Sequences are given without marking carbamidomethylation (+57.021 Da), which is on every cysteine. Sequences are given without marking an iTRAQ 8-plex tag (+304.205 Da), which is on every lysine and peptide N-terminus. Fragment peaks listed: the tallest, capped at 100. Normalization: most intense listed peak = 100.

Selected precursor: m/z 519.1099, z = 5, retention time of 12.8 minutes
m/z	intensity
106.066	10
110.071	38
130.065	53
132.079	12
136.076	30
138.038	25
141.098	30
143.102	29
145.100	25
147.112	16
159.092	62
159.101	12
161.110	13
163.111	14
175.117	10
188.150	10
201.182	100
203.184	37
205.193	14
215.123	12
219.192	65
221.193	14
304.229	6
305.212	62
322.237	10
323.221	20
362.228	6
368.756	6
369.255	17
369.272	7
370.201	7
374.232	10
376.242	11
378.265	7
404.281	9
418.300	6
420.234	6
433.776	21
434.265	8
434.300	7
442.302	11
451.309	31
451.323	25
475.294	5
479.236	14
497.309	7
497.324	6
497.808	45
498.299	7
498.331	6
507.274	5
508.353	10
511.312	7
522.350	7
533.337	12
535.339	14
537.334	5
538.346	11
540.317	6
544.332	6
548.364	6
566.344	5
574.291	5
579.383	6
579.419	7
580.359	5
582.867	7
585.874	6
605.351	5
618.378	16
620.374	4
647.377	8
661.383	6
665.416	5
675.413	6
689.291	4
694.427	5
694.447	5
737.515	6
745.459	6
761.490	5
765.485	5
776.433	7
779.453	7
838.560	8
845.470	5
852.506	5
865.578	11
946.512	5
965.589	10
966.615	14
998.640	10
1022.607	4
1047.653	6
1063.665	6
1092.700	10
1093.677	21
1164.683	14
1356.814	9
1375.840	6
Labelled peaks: y1 +K at 451.323; y2++ +K at 442.302; y3 +D at 998.640; y4++ +A at 535.339; y5++ +T at 585.874; y6 +W at 1356.814; b1 +K at 737.515; b1++ at 369.255; b2++ +E at 433.776; b3++ +Q at 497.808; b4 +V at 1093.677; b5++ +A at 582.867; b6++ +A at 618.378; y1-NH3 at 434.300; b4-H2O++ at 538.346; a2 at 838.560; a3 at 966.615; W immonium at 159.092; whole tag at 305.212
Putative IDs:
- KEQVAAWTADKK (confidence 0.99)
Chemical formula: C89[13C]28H195N29[15N]4O31
Explained intensity: 27%
Backbone bonds with an ion: 11 of 11
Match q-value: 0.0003
Residues whose order the peaks leave open: none

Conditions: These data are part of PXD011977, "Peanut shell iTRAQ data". The sample material stems from Arachis hypogaea. The sample was digested using trypsin. Acquisition was done on TripleTOF 5600.